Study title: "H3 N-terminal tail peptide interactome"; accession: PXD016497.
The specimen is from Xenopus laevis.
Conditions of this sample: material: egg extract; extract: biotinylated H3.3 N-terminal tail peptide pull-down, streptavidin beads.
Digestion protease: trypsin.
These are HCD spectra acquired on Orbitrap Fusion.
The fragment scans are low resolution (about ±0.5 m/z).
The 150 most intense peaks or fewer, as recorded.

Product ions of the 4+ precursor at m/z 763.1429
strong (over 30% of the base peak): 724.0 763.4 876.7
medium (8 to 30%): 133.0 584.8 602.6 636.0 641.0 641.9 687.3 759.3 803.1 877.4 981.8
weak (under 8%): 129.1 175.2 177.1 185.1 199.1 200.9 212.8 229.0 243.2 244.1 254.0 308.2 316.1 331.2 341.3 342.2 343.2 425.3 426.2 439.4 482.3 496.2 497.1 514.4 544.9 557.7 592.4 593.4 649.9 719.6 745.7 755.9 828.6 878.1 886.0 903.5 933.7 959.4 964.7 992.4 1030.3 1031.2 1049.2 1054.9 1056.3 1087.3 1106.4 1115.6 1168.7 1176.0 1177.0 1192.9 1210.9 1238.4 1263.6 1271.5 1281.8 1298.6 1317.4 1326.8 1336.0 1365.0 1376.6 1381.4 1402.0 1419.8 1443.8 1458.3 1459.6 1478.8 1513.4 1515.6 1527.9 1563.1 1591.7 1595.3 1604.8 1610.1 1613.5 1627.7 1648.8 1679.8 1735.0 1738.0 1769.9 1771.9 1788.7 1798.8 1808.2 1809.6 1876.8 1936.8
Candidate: ASPSSVDPVIPPIPMNEPPPGFRDILLR with a calcium ion in place of two protons (+37.947 Da) (unlocalised) [about even]
Observed mass: 3048.542 Da
Assignments: y15++ (876.7), y11++ (641.0), y18+++ (687.3), y15+++ (584.8), y17++ (981.8), y18++ (1030.3), y4 (514.4), b13++ (649.9), y26+++ (964.7), b12++ (593.4), y1 (175.2), y24+++ (903.5), b11++ (544.9), y10++ (592.4), b13 (1298.6), y11-NH3 (1263.6), b17 (1769.9)